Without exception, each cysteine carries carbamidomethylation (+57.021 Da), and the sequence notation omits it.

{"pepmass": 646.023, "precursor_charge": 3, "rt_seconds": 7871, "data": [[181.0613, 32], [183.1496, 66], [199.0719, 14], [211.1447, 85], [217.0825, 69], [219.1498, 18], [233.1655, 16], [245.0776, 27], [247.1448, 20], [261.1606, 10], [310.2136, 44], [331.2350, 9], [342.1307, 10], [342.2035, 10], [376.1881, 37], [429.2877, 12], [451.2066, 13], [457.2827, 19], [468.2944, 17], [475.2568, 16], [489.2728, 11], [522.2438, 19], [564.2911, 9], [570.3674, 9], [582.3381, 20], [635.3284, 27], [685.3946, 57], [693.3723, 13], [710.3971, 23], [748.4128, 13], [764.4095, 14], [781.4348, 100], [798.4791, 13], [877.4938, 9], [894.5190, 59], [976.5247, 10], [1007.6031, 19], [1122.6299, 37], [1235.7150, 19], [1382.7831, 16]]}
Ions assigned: 331.2350 -> y3 | 468.2944 -> y4 | 582.3381 -> y5 | 710.3971 -> y6 | 781.4348 -> y7 | 894.5190 -> y8 | 1007.6031 -> y9 | 1122.6299 -> y10 | 1235.7150 -> y11 | 1382.7831 -> y12 | 245.0776 -> b2 | 342.1307 -> b3 | 693.3723 -> y6-NH3 | 764.4095 -> y7-NH3 | 877.4938 -> y8-NH3 | 217.0825 -> a2 | 183.1496 -> internal PL-CO | 211.1447 -> internal PL | 219.1498 -> internal VF-CO | 233.1655 -> internal FL-CO | 247.1448 -> internal VF | 261.1606 -> internal FL | 310.2136 -> internal PLV | 342.2035 -> internal LDI | 376.1881 -> internal FLD | 451.2066 -> internal AQNH | 457.2827 -> internal PLVF | 475.2568 -> internal VFLD | 489.2728 -> internal FLDI | 570.3674 -> internal PLVFL | 685.3946 -> internal PLVFLD
First choice: DEPLVFLDIIAQNHALK
Estimated probability: 0.99
Molecular formula: C89H142N22O26
Share of listed intensity explained: 86%
Cleavages seen: 12 of 16
Species: Fusobacterium nucleatum
Precursor neutral mass: 1935.047 Da
Residues the ladder does not order: D1-E2, L4-V5, A15-K17

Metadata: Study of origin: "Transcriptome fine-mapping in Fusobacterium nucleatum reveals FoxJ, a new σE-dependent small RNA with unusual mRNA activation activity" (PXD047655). The sample was obtained from Fusobacterium nucleatum subsp. nucleatum ATCC 23726. Sample conditions: strain: ATCC 23726; material: cells; genome: NZ_CP028109.1. Enzyme: trypsin. Spectra were recorded on Orbitrap Fusion using HCD fragmentation.